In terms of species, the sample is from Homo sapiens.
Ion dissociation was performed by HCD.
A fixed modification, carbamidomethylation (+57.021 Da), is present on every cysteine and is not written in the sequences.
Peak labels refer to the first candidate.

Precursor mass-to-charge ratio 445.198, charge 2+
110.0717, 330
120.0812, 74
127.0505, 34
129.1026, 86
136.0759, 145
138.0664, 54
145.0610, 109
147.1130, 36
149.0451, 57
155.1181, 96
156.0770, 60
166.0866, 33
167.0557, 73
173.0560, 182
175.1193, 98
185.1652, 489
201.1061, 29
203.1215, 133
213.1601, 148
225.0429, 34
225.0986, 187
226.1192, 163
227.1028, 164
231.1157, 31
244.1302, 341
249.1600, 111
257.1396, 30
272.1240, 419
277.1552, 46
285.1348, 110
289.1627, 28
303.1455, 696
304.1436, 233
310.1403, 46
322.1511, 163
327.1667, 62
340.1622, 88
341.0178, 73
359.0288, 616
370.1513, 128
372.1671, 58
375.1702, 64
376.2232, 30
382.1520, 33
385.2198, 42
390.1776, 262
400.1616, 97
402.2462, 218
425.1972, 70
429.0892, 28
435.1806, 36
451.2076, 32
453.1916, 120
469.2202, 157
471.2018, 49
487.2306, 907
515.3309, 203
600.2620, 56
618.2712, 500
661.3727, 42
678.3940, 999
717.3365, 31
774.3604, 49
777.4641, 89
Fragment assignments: 166.0866 y1; 303.1455 y2; 390.1776 y3; 487.2306 y4; 618.2712 y5; 717.3365 y6; 774.3604 y7; 173.0560 b2; 272.1240 b3; 285.1348 y2-H2O; 372.1671 y3-H2O; 469.2202 y4-H2O; 600.2620 y5-H2O; 145.0610 a2; 244.1302 a3; 203.1215 int VM-CO; 225.0986 int SH; 231.1157 int VM; 322.1511 int PSH; 453.1916 int MPSH; 110.0717 imm(H); 120.0812 imm(F)
Candidate sequences:
* N[Deamidated]GVMPSHF | 99%
Mods: deamidation on N1 | Formula: C39H56N10O12S | Monoisotopic mass: 888.3800 Da | Backbone bonds with an ion: 7 of 7 | Protein: Small ribosomal subunit protein eS19 (RPS19, P39019) | Location: 85-92 | Precursor neutral mass: 888.381 Da